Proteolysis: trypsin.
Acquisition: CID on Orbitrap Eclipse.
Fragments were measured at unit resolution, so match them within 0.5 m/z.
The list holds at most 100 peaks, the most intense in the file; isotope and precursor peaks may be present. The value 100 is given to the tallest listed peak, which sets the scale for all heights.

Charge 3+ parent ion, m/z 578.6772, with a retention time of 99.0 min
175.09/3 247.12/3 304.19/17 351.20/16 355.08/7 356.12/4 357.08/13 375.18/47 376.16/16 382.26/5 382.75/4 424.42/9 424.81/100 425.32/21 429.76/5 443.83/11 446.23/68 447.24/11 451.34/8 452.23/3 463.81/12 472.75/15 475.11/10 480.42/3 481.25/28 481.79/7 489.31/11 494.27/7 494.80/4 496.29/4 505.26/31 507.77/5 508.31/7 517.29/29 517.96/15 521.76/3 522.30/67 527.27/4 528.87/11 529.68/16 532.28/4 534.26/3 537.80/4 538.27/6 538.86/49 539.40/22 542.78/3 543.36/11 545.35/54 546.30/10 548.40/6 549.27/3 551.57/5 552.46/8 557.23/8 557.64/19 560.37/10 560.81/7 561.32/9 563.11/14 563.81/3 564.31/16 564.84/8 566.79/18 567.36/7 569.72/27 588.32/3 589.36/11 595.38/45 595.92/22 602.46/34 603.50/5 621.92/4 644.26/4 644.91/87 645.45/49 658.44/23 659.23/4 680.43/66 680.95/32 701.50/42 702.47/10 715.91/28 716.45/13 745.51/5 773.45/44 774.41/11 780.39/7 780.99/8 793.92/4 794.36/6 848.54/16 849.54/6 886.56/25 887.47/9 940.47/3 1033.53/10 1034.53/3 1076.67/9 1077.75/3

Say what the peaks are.
b5²⁺ at 424.81 | b9²⁺ at 644.91 | y4 at 446.23 | y5 at 545.35 | b7²⁺ at 538.86 | y3 at 375.18 | b8²⁺ at 595.38 | y7 at 773.45 | b4 at 701.50 | b3 at 602.46 | y9²⁺ at 517.29 | b6²⁺ at 481.25 | b11²⁺ at 715.91 | y8 at 886.56 | y6 at 658.44 | y10²⁺ at 566.79 | y2 at 304.19 | y3 M+1 at 376.16 | b5 at 848.54 | y8²⁺ at 443.83 | b2 at 489.31 | y7 M+1 at 774.41 | y4 M+1 at 447.24 | y5 M+1 at 546.30 | y9 at 1033.53 | b4 M+1 at 702.47 | b7 at 1076.67 | y8 M+1 at 887.47 | b5 M+1 at 849.54 | b3 M+1 at 603.50 | y9 M+1 at 1034.53 | y1 at 175.09 | b7 M+1 at 1077.75

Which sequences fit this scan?
[TMTpro]-ALLVM[Oxidation]LDLVAAER
Reliability: secure